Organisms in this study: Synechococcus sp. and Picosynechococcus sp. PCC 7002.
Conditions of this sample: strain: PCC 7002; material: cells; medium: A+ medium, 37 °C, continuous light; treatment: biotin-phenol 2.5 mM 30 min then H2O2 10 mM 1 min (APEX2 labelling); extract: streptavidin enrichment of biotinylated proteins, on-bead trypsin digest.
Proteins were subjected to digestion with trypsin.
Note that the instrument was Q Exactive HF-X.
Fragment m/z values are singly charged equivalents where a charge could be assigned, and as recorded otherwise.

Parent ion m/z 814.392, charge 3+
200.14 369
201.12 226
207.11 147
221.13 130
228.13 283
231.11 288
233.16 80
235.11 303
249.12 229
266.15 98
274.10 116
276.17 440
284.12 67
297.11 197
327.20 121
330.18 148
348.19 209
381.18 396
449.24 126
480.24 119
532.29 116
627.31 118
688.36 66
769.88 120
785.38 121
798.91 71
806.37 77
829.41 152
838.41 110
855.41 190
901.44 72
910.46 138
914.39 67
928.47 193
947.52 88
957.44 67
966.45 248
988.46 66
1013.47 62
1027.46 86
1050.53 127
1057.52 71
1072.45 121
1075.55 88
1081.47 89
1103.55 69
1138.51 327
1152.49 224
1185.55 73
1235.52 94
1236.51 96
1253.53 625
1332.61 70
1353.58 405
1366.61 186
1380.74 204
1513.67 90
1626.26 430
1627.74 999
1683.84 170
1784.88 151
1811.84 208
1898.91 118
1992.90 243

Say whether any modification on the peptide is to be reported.
No.

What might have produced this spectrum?
FTVTPPADVFIDGDQRLNTGDY
ID confidence: almost certain

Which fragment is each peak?
- 297.11: y2
- 838.41: y7
- 966.45: y8
- 1081.47: y9
- 1138.51: y10
- 1253.53: y11
- 1366.61: y12
- 1513.67: y13
- 1992.90: y18
- 249.12: b2
- 348.19: b3
- 449.24: b4
- 829.41: b8
- 928.47: b9
- 1075.55: b10
- 1235.52: y11-H2O
- 1236.51: y11-NH3
- 988.46: y18-NH3²⁺
- 231.11: b2-H2O
- 330.18: b3-H2O
- 910.46: b9-H2O
- 1057.52: b10-H2O
- 221.13: a2
- 266.15: int. PPA
- 274.10: int. TGD
- 284.12: int. PAD
- 381.18: int. PPAD
- 480.24: int. PPADV
- 627.31: int. PPADVF

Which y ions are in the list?
y2, y7, y8, y9, y10, y11, y12, y13 and y18.

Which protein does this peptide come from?
Photosystem II extrinsic protein U (psbU, P74765, Picosynechococcus sp.), residues 117 to 138.